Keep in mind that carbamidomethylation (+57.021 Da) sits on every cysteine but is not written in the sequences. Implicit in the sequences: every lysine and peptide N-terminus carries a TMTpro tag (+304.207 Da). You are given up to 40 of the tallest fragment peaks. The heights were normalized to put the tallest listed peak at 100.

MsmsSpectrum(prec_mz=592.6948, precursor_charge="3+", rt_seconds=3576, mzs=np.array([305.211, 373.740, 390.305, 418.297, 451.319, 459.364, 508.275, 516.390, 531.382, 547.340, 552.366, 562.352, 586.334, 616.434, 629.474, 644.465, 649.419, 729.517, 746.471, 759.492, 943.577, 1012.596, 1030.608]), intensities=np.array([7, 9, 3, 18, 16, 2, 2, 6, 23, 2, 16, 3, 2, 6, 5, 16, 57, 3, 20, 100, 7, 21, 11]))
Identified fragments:
* 305.211 = tag ion
* 373.740 = y4++
* 390.305 = a1
* 418.297 = b1
* 451.319 = y1
* 531.382 = b2
* 552.366 = y2
* 644.465 = b3
* 649.419 = y3
* 746.471 = y4
* 759.492 = b4
* 943.577 = b6
* 1012.596 = b7-H2O
* 1030.608 = b7
Possible identities:
1. LLLDPSSPPTK [0.99]
Modifications: only the fixed ones
Formula: C69[13C]14H140N14[15N]4O23
Intensity explained: 91%
Cleavages seen: 9 of 10
Protein: Ragulator complex protein LAMTOR1 (LAMTOR1, Q6IAA8)
Organism: Homo sapiens
Observed mass: 1775.063 Da
Order taken from the database: P5-S6

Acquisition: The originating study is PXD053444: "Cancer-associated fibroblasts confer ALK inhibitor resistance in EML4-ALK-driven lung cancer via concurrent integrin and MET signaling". Sample source (organism): Homo sapiens. Sample details: run type: fraction series; extract: whole proteome (no phospho-enrichment); tmt channels: vehicle (DMSO) or ALK inhibitor (AL1), monoculture or coculture with fibroblasts, 4 replicates each; fraction: 22. Enzyme used for proteolysis: trypsin. Mass spectrometer used: Q Exactive.